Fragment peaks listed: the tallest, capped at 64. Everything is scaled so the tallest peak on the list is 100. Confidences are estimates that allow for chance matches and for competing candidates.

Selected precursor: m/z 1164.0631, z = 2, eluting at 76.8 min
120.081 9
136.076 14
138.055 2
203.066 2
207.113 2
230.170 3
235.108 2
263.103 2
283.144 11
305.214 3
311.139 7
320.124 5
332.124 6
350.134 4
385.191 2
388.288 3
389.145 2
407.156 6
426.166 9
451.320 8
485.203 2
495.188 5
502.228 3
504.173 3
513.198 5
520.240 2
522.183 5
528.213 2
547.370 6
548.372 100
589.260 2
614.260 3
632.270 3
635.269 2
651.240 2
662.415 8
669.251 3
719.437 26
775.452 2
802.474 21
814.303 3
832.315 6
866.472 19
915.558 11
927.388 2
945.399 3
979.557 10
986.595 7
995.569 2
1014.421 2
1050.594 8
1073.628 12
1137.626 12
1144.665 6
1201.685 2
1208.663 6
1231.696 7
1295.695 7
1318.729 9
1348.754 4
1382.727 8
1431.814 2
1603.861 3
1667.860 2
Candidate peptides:
1) YFDSFGDLSSASAIM(ox)GNPK(tmtpro) (confidence 0.99)
PTMs: oxidation on M15 and a TMTpro tag on K19; Theoretical neutral mass: 2326.1112 Da; Error: +0.2 ppm; Explained intensity: 87%; Bond coverage: 16 of 18; Stretches of unproven order: Y1-F2, G6-D7
Interpreted peaks: 120.081 is Imm-F; 136.076 is Imm-Y; 203.066 is int DS; 207.113 is int SF-CO; 235.108 is int SF; 263.103 is int FD; 283.144 is a2; 305.214 is tag ion; 311.139 is b2; 320.124 is int FGD; 332.124 is int FDS-H2O; 350.134 is int FDS; 407.156 is int DSFG; 426.166 is b3; 451.320 is y1; 485.203 is a4; 495.188 is b4-H2O; 513.198 is b4; 548.372 is y2; 662.415 is y3; 719.437 is y4; 802.474 is y5-CH4SO; 814.303 is b7-H2O; 832.315 is b7; 866.472 is y5; 915.558 is y6-CH4SO; 927.388 is b8-H2O; 945.399 is b8; 979.557 is y6; 986.595 is y7-CH4SO; 1014.421 is b9-H2O; 1050.594 is y7; 1073.628 is y8-CH4SO; 1137.626 is y8; 1144.665 is y9-CH4SO; 1208.663 is y9; 1231.696 is y10-CH4SO; 1295.695 is y10; 1318.729 is y11-CH4SO; 1382.727 is y11; 1431.814 is y12-CH4SO; 1603.861 is y14-CH4SO; 1667.860 is y14

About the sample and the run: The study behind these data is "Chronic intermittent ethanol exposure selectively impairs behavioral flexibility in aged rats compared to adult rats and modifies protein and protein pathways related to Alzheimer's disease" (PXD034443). The sample under study is from Rattus norvegicus. The sample: material: hippocampus; time: young adult (8 weeks old at start); tmt mix: ethanol gavage and water gavage rats; fraction: 23. Enzymatic digestion was performed using trypsin. MS used: Q Exactive HF.